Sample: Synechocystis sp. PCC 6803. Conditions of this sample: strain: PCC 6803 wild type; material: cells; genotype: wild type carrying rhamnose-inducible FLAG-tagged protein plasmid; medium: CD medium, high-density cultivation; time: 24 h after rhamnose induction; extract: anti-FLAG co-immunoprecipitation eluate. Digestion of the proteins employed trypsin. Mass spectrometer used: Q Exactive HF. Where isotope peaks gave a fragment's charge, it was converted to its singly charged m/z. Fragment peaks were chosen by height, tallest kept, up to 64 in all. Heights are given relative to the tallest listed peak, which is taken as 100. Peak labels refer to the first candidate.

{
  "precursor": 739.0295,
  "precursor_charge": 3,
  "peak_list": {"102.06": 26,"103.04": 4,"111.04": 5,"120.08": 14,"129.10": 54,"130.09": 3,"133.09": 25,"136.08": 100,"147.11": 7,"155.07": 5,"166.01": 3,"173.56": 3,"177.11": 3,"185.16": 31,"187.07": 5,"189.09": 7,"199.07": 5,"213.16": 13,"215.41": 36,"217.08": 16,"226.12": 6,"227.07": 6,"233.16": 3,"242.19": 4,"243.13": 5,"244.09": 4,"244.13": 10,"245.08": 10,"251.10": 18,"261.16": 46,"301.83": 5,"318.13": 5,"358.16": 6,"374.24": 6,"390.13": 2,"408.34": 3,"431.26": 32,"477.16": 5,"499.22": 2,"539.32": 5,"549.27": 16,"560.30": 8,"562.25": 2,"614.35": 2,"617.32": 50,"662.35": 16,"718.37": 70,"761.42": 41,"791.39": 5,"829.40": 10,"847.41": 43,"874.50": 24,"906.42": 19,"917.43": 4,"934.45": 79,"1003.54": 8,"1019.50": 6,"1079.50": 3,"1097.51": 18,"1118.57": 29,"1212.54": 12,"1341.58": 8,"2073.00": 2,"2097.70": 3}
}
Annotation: 136.08 (imm. Y) | 934.45 (y9) | 718.37 (y7) | 129.10 (y1-H2O) | 617.32 (y6) | 261.16 (y2) | 847.41 (y8) | 761.42 (b7) | 431.26 (y4) | 185.16 (a2) | 1118.57 (b10) | 102.06 (imm. E) | 874.50 (b8) | 1097.51 (y10) | 251.10 (int. YS) | 217.08 (int. SE) | 120.08 (imm. F) | 213.16 (b2) | 1212.54 (y11) | 245.08 (int. ED) | 829.40 (y8-H2O) | 244.13 (y2-NH3) | 1003.54 (b9) | 1341.58 (y12) | 560.30 (y5) | 189.09 (int. SE-CO) | 147.11 (y1) | 358.16 (int. IED) | 374.24 (y3) | 227.07 (int. ED-H2O) | 243.13 (int. IE) | 539.32 (b5-H2O) | 318.13 (int. SET) | 187.07 (int. EG) | 199.07 (int. SE-H2O) | 244.09 (int. GEG) | 242.19 (int. LK) | 1079.50 (y10-H2O) | 130.09 (y1-NH3) | 614.35 (b6)
Peptide: VLKSEGFIEDYSETGEGINK 99%
Elemental formula: C97H151N23O36
Monoisotopic mass: 2214.0692 Da
Precursor error: -1.1 ppm
Cleavages seen: 15 of 19
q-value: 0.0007
Protein: Small ribosomal subunit protein uS8 (rpsH, P73307)
Order taken from the database: V1-L2, K3-G6